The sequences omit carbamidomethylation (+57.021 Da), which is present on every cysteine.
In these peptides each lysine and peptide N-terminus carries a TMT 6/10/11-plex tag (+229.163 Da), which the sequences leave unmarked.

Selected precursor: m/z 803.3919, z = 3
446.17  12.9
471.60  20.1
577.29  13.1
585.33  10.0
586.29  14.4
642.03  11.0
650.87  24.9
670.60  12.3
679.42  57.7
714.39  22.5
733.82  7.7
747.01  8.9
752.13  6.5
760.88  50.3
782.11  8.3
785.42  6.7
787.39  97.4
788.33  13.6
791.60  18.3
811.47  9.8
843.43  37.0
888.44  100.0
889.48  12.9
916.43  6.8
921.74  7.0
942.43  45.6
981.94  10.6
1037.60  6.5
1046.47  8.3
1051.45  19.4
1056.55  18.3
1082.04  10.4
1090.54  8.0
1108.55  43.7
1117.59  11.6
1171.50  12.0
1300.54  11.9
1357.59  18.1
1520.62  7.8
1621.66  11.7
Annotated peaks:
y4 446.17
y5 +M 577.29
y7 +PL 787.39
y8 +T 888.44
y9 +Y 1051.45
y10 +G 1108.55
y13++ +NDE 733.82
b4 585.33
b5 +E 714.39
b6 +E 843.43
b7 +V 942.43
b8 +N 1056.55
b9 +D 1171.50
b9++ 586.29
b10 +E 1300.54
b10++ 650.87
b11 +G 1357.59
b11++ 679.42
b12 +Y 1520.62
b12++ 760.88
b13 +T 1621.66
b13++ 811.47
b15++ +PL 916.43
b16++ +M 981.94
b17++ +E 1046.47
b18++ +A 1082.04
b19++ +A 1117.59
y10-H2O 1090.54
b10-H2O++ 642.03
b17-H2O++ 1037.60
y7 iso1 788.33
y8 iso1 889.48
Best match: GANLEEVNDEGYTPLMEAAR
Assignment confidence: 0.99
Other candidates: nothing close
Chemical formula: C99[13C]4H163N26[15N]O37S | Theoretical neutral mass: 2407.1528 Da | Precursor error: +0.4 ppm | Share of listed intensity explained: 89% | Protein match: Ankyrin repeat and KH domain-containing protein 1 (ANKHD1, Q8IWZ3) | Protein positions: 461-480 | Residues the ladder does not order: G1-L4, P14-L15

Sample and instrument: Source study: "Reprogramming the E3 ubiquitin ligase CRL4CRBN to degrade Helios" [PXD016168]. The sample originates from Homo sapiens. The sample: run type: fraction series; strain: Jurkat; material: cells; health: T-cell acute lymphoblastic leukemia cell line; time: 4 hours; tmt channels: vehicle (DMSO) x3, ALV1 1 µM, ALV2 1 µM; fraction: 6. Digest: trypsin. The spectra come from Orbitrap Fusion Lumos, and fragmentation was by CID. Low-resolution MS/MS; allow 0.5 m/z on fragment masses.